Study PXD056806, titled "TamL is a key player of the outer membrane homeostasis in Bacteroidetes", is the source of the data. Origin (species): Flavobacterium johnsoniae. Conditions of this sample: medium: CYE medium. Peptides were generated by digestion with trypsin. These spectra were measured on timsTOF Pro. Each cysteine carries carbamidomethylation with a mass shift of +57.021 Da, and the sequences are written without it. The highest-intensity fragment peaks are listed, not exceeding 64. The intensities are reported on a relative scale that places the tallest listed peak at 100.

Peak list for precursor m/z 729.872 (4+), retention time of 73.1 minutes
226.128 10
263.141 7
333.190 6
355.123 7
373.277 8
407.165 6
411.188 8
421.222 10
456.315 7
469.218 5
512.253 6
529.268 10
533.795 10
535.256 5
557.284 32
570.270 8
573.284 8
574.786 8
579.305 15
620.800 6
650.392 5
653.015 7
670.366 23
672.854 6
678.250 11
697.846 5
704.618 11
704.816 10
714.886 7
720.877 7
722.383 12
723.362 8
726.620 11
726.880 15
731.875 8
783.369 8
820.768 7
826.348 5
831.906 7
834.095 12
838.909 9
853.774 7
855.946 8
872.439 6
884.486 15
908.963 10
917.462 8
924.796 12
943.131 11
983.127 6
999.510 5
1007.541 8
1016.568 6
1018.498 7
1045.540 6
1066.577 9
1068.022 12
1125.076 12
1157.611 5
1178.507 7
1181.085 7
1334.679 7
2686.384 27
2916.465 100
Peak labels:
  333.190 y2
  557.284 y4
  670.366 y5
  884.486 y7
  999.510 y8
  1157.611 y10
  579.305 y10++
  2686.384 y23
  529.268 b5
  855.946 y15-H2O++
  1334.679 y23-H2O++
  2916.465 precursor
Top candidate: TELNAPDKYREELTVTGDTILHSWK, probability 0.90
Elemental formula: C129H202N34O43
Theoretical neutral mass: 2915.4665 Da
Cleavages seen: 8 of 24
Neutral mass: 2915.459 Da